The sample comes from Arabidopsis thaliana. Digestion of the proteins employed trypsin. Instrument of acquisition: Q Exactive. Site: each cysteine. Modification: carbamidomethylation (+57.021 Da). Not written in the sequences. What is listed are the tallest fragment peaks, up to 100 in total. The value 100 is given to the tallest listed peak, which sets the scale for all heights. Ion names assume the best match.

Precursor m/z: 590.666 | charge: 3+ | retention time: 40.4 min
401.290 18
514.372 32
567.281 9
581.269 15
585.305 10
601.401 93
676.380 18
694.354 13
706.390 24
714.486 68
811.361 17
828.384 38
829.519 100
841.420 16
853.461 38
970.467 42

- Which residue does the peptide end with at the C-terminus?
  Residue: arginine (R).

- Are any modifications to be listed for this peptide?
  No, none.

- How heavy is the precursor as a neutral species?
  Evaluating 3 × (m/z − 1.00728) gives 1768.976 Da.

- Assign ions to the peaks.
  401.290 (y(3)), 514.372 (y(4)), 567.281 (b(5)-H2O), 585.305 (b(5)), 601.401 (y(5)), 714.486 (y(6)), 811.361 (b(7)-NH3), 828.384 (b(7)), 829.519 (y(7))

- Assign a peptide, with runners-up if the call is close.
  NNDKLENIDLSLLLR 0.99

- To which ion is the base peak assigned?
  Peak at m/z 829.519, assigned y(7): the last 7 residues (DLSLLLR), charge 1+.

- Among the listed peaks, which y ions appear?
  y3, y4, y5, y6 and y7.

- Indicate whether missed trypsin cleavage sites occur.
  1 missed, following K4.

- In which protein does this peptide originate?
  Glutamate synthase 1 [NADH], chloroplastic (GLT1, Q9LV03), residues 1339 to 1353 (not unique: other genes encoding it, 3).